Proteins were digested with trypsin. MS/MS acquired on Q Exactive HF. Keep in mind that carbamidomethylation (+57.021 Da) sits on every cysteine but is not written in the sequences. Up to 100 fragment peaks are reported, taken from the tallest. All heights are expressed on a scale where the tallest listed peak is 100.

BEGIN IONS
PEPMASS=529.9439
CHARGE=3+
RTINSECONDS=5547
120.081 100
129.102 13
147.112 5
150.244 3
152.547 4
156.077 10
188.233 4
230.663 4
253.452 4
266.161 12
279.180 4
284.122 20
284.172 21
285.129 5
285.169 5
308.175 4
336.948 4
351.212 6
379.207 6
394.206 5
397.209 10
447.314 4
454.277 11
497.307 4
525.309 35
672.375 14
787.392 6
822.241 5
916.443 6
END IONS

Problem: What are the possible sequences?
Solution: KPADLFDEFAGIHK
Estimated probability: 0.99
Also possible: nothing close

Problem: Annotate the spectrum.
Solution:
120.081 → imm(F)
525.309 → b5+
284.172 → y2+
284.122 → internal PAD
672.375 → b6+
129.102 → y1-H2O+
266.161 → y2-H2O+
454.277 → y4+
397.209 → internal PADL
379.207 → internal AGIH
787.392 → b7+
916.443 → b8+
147.112 → y1+
394.206 → b7++
279.180 → b3-H2O+
497.307 → a5+

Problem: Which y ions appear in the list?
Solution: y1, y2 and y4.

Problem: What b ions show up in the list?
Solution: b5, b6, b7 and b8.

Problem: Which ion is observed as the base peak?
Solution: What appears at m/z 120.081 is imm(F), namely the immonium ion of phenylalanine.

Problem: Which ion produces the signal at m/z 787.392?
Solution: The m/z 787.392 peak is b7+, meaning the first 7 residues (KPADLFD), charge 1+.